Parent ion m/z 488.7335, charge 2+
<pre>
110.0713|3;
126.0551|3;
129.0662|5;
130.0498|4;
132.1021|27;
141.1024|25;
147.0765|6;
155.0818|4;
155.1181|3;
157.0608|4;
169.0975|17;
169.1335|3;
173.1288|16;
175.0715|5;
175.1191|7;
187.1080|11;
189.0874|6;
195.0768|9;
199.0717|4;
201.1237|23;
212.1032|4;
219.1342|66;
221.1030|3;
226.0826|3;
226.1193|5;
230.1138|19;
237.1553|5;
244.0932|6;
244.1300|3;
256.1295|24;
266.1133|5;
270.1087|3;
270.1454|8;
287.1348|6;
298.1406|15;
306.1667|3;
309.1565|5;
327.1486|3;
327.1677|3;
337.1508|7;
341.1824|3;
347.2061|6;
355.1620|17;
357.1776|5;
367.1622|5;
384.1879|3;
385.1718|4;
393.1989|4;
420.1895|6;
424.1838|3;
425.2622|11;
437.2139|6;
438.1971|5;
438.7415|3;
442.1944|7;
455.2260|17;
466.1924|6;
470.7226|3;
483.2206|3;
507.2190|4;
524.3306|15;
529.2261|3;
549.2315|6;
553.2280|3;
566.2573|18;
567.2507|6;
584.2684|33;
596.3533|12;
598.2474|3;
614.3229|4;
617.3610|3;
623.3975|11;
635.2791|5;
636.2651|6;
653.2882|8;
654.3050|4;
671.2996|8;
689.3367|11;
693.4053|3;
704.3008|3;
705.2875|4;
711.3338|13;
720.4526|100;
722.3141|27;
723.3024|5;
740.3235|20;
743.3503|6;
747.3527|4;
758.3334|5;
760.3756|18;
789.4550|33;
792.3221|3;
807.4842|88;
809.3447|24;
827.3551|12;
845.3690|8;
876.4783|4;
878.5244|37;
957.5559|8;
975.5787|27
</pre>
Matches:
#1 TQGPAESSSL - 90%
#2 QTGPAESSSL - 5%
Formula: C39H65N11O18; Precursor mass error: +1.6 ppm; Explained intensity: 31%; Organism: Homo sapiens; Stretches of unproven order: T1-Q2
Explained peaks, taking the likeliest candidate:
- 132.1021: y1
- 201.1237: y2-H2O
- 212.1032: b2-H2O
- 219.1342: y2
- 226.1193: GPA internal
- 230.1138: b2
- 270.1087: b3-NH3
- 287.1348: b3
- 298.1406: PAE internal
- 306.1667: y3
- 355.1620: GPAE internal
- 367.1622: b4-NH3
- 384.1879: b4
- 385.1718: PAES internal
- 393.1989: y4
- 437.2139: b5-H2O
- 438.1971: b5-NH3
- 455.2260: b5
- 566.2573: b6-H2O
- 584.2684: b6
- 653.2882: b7-H2O
- 671.2996: b7
- 740.3235: b8-H2O
- 747.3527: y8
- 758.3334: b8
- 827.3551: b9-H2O
- 845.3690: b9
Probable co-eluting peptide: PASPVVHIR (2+, m/z 488.29): b2 169.0975, y1 175.1191, b3 256.1295, y3 425.2622, y4 524.3306, y5 623.3975, y6 720.4526, y7 807.4842, y8 878.5244

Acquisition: Sample: Homo sapiens. The sample: material: primary tumor tissue (colon); clinical group: colorectal adenocarcinoma; extract: HLA class I peptides (W6/32 immunoprecipitation). The peptides were measured without protease digestion. Source instrument: Orbitrap Ascend.